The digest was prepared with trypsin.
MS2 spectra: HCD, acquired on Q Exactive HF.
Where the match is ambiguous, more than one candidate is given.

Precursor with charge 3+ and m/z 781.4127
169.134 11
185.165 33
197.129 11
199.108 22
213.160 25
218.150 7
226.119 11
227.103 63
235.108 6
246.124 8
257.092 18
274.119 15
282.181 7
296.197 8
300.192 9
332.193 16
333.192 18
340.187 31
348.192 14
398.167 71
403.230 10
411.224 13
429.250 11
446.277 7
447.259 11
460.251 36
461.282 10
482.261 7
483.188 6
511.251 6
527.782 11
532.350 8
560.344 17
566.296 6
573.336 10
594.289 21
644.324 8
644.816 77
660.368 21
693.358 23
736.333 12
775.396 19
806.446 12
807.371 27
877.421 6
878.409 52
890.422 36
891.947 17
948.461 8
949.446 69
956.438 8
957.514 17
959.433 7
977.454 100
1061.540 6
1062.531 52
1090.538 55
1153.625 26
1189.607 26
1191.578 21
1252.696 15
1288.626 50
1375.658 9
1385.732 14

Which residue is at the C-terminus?
K (lysine).

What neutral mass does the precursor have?
The calculation (m/z − 1.00728) × 3 returns 2341.216 Da.

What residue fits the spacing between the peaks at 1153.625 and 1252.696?
Gap: 99.071 | Match: valine (V) | Residue mass: 99.068

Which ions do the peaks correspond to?
169.134: internal-PV-CO
185.165: a_2
197.129: internal-PV
213.160: b_2
218.150: y_2
226.119: internal-PQ
235.108: internal-SF
282.181: b_3-H2O
296.197: internal-PVV
300.192: b_3
332.193: y_3
348.192: internal-SFL
398.167: internal-PQGD
403.230: y_4
411.224: internal-DPVV
429.250: b_4-H2O
447.259: b_4
460.251: y_5
532.350: a_5
560.344: b_5
573.336: y_6
594.289: internal-PQGDPV
660.368: y_7
775.396: y_8
890.422: y_9
891.947: y_18++
957.514: b_9
977.454: y_10
1090.538: y_11
1153.625: b_11
1189.607: y_12
1252.696: b_12
1385.732: y_14

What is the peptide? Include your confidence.
LVSFLPQGDPVVISDDSLGANAK [firm]

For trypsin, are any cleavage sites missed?
No missed sites.